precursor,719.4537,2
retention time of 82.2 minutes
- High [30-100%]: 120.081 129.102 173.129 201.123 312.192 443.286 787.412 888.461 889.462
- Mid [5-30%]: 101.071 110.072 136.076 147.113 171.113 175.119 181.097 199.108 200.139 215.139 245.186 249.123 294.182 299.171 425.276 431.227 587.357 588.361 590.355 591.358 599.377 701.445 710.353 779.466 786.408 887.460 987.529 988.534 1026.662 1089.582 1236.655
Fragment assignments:
- 147.11: y1 +K
- 599.38: y5
- 1026.66: y9
- 171.11: b2 +AV
- 299.17: b3 +Q
- 129.10: y1-18
- 101.07: imm Q
Top candidate: AVQLSIVKPEILK (confidence 90%)
Modified residues: none; Elemental formula: C67H120N16O18; Calculated monoisotopic mass: 1436.8967 Da; Precursor mass error: -2.6 ppm; Intensity explained: 15%; Bonds covered: 5 of 12; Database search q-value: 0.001; Observed mass: 1436.893 Da; Order not fixed by the main ion series: A1-V2, S5-K8, P9-L12

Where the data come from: Sample origin: Nematostella vectensis. enzyme=trypsin. The peptide ions were fragmented by HCD; the mass spectrometer was Q Exactive.